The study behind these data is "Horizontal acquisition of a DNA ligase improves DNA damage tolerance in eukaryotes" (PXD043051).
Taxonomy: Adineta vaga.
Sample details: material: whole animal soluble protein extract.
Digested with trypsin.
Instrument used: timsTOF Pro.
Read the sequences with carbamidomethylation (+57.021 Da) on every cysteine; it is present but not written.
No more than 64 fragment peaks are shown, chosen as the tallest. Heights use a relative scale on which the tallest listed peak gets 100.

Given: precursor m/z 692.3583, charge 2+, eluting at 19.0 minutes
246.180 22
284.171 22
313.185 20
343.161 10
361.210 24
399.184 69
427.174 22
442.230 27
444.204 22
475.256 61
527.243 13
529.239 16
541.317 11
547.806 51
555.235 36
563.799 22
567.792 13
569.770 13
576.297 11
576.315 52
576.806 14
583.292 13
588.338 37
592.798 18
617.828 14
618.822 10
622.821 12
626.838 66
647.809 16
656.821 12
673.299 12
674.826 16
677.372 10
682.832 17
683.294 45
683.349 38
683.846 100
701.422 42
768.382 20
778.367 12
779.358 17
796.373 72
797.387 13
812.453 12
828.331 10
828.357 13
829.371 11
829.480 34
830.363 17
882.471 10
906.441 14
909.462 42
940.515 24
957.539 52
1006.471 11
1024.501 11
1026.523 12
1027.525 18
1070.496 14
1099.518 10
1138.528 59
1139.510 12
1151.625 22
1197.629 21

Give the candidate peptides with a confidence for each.
MTGHQQLINDVK
Est. probability: 0.99

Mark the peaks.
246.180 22 y2
284.171 22 ?
313.185 20 ?
343.161 10 int(IND)
361.210 24 y3
399.184 69 a4
427.174 22 b4
442.230 27 int(INDV)
444.204 22 ?
475.256 61 y4
527.243 13 a5
529.239 16 ?
541.317 11 ?
547.806 51 y9 2+
555.235 36 b5
563.799 22 ?
567.792 13 y10-NH3 2+
569.770 13 b10 2+
576.297 11 ?
576.315 52 y10 2+
576.806 14 ?
583.292 13 ?
588.338 37 y5
592.798 18 ?
617.828 14 y11-H2O 2+
618.822 10 ?
622.821 12 ?
626.838 66 y11 2+
647.809 16 ?
656.821 12 ?
673.299 12 ?
674.826 16 ?
677.372 10 ?
682.832 17 ?
683.294 45 b6
683.349 38 precursor-H2O 2+
683.846 100 precursor-NH3 2+
701.422 42 y6
768.382 20 a7
778.367 12 b7-H2O
779.358 17 b7-NH3
796.373 72 b7
797.387 13 ?
812.453 12 y7-NH3
828.331 10 ?
828.357 13 ?
829.371 11 ?
829.480 34 y7
830.363 17 ?
882.471 10 ?
906.441 14 ?
909.462 42 b8
940.515 24 y8-NH3
957.539 52 y8
1006.471 11 b9-NH3
1024.501 11 ?
1026.523 12 ?
1027.525 18 ?
1070.496 14 ?
1099.518 10 ?
1138.528 59 b10
1139.510 12 ?
1151.625 22 y10
1197.629 21 ?

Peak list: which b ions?
b4, b5, b6, b7, b8 and b10.